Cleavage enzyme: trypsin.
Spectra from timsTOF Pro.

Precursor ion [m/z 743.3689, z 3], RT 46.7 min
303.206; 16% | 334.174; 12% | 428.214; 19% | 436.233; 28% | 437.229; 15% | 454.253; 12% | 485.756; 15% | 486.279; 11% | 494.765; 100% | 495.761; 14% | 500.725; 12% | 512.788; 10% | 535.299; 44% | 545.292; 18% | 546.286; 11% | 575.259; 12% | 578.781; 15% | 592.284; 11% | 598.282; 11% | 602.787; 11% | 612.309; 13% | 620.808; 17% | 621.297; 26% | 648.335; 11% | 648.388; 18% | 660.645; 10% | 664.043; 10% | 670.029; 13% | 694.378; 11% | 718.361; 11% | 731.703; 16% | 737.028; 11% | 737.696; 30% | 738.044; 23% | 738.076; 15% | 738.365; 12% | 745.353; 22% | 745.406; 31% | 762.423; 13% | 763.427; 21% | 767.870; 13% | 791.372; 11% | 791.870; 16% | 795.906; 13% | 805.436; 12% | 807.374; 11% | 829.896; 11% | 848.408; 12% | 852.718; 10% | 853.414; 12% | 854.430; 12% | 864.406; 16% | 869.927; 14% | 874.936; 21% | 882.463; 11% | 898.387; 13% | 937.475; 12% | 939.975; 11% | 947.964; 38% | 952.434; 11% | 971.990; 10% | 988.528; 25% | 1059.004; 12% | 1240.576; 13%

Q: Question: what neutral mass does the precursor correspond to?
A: M = (m/z − 1.00728) × 3 = 2227.085 Da.

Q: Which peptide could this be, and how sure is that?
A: IGYFNVDKDSTPENLVFNR [99%]

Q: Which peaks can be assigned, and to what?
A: 334.174 is b3, 436.233 is y3, 437.229 is y7-H2O++, 485.756 is y8-H2O++, 494.765 is y8++, 535.299 is y4, 545.292 is y9++, 620.808 is b11++, 648.388 is y5, 737.696 is prec-NH3+++, 745.406 is y6-NH3, 762.423 is y6, 767.870 is y13++, 791.372 is b7-H2O, 937.475 is b8, 947.964 is y16++, 988.528 is y8, 1240.576 is b11